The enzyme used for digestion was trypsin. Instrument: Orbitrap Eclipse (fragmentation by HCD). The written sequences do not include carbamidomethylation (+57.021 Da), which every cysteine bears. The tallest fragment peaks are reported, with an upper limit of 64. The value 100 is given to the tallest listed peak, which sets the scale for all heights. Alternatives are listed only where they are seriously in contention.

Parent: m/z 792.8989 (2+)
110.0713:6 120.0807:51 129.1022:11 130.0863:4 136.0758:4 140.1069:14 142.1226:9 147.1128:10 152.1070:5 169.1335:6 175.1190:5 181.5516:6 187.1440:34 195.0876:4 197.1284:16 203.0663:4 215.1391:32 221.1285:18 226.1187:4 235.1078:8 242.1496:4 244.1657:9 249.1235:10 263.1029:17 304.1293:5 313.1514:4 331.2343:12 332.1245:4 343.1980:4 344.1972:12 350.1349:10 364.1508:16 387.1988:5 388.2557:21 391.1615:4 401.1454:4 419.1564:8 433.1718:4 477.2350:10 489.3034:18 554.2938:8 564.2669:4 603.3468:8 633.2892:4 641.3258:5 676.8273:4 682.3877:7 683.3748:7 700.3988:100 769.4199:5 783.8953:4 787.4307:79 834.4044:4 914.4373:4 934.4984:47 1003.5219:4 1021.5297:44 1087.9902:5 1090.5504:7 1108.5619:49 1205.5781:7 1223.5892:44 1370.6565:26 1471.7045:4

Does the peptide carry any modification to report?
Modified: yes (propionylation on K13).

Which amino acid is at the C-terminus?
K, lysine.

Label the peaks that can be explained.
147.1128 = y1; 331.2343 = y2; 388.2557 = y3; 489.3034 = y4; 603.3468 = y5; 700.3988 = y6; 787.4307 = y7; 934.4984 = y8; 1021.5297 = y9; 1108.5619 = y10; 1223.5892 = y11; 1370.6565 = y12; 1471.7045 = y13; 215.1391 = b2; 477.2350 = b4; 564.2669 = b5; 129.1022 = y1-H2O; 130.0863 = y1-NH3; 682.3877 = y6-H2O; 683.3748 = y6-NH3; 769.4199 = y7-H2O; 1003.5219 = y9-H2O; 1090.5504 = y10-H2O; 1205.5781 = y11-H2O; 676.8273 = y12-H2O(2+); 197.1284 = b2-H2O; 344.1972 = b3-H2O; 633.2892 = b6-H2O; 187.1440 = a2; 783.8953 = prec-H2O(2+); 203.0663 = int DS; 221.1285 = int TF-CO; 235.1078 = int SF; 242.1496 = int GK(+56.03); 249.1235 = int TF; 263.1029 = int FD; 313.1514 = int PNT; 332.1245 = int FDS-H2O; 343.1980 = int TGK(+56.03); 350.1349 = int FDS; 364.1508 = int TFD; 554.2938 = int PNTGK(+56.03); 120.0807 = Imm-F

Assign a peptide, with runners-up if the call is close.
1. LTFDSSFSPNTGK(+56.03)K - fairly confident

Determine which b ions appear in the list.
b2, b4 and b5.